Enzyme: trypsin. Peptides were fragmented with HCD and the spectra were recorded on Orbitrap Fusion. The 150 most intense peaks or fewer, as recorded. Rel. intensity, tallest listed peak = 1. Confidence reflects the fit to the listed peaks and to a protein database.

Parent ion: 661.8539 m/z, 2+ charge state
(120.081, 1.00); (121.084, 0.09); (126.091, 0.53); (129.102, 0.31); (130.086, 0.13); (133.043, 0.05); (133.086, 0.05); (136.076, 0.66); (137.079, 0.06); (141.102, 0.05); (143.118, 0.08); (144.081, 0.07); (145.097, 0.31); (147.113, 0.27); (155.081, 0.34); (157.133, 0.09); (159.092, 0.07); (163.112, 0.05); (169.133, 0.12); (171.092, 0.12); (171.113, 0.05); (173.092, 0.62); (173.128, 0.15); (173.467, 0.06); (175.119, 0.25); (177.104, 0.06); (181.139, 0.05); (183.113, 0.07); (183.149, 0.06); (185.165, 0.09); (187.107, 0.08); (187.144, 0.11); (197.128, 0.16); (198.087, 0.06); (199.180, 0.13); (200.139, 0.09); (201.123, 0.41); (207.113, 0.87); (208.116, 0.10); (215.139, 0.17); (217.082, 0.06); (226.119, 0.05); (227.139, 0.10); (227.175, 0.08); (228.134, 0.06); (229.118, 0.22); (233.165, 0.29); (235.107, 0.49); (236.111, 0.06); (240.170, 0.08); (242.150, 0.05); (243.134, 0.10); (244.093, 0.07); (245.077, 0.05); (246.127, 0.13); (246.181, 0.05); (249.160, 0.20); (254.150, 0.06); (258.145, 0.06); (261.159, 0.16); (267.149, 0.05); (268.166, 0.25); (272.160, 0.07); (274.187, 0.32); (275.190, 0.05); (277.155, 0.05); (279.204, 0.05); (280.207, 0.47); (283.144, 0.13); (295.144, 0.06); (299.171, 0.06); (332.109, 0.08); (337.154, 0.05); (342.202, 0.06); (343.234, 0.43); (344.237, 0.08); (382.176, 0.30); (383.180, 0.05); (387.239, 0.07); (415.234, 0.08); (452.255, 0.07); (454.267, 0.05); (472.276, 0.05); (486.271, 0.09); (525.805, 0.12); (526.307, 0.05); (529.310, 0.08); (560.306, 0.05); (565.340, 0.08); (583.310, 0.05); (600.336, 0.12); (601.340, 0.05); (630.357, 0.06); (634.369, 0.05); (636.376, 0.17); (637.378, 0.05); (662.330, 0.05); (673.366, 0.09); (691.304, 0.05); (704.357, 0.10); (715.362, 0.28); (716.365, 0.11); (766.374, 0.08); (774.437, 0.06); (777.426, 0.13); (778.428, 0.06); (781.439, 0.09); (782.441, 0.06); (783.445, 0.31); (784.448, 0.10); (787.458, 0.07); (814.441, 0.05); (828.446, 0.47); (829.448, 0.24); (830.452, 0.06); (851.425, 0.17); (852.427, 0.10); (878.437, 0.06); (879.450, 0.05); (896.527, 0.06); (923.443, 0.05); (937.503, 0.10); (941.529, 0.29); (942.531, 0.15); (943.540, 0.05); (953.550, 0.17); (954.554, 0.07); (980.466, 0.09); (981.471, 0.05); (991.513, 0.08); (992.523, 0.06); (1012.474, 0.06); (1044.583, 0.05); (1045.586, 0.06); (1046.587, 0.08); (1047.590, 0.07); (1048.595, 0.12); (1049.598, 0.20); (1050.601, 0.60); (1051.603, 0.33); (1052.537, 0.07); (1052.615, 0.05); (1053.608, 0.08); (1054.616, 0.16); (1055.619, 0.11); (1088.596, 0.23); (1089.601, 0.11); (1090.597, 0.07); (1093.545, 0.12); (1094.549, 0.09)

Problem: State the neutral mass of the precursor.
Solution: Computed: 1321.693 Da. Method: (m/z − 1.00728) × 2.

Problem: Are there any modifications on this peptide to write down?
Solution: No reportable modification.

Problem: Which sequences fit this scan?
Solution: SFFLLDQEPVK
Posterior probability: 99%

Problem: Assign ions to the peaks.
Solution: 120.081 -> immonium F; 121.084 -> immonium F isotope; 129.102 -> y1-H2O; 130.086 -> y1-NH3; 147.113 -> y1; 207.113 -> a2; 208.116 -> a2 isotope; 235.107 -> b2; 236.111 -> b2 isotope; 246.181 -> y2; 342.202 -> internal LLD; 343.234 -> y3; 344.237 -> y3 isotope; 382.176 -> b3; 383.180 -> b3 isotope; 454.267 -> y4-H2O; 472.276 -> y4; 583.310 -> y5-NH3; 600.336 -> y5; 601.340 -> y5 isotope; 715.362 -> y6; 716.365 -> y6 isotope; 828.446 -> y7; 829.448 -> y7 isotope; 830.452 -> y7 2nd isotope; 851.425 -> b7; 852.427 -> b7 isotope; 941.529 -> y8; 942.531 -> y8 isotope; 943.540 -> y8 2nd isotope; 980.466 -> b8; 981.471 -> b8 isotope; 1088.596 -> y9; 1089.601 -> y9 isotope; 1090.597 -> y9 2nd isotope

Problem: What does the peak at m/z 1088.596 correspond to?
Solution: What appears at m/z 1088.596 is y9, namely the last 9 residues (FLLDQEPVK), charge 1+.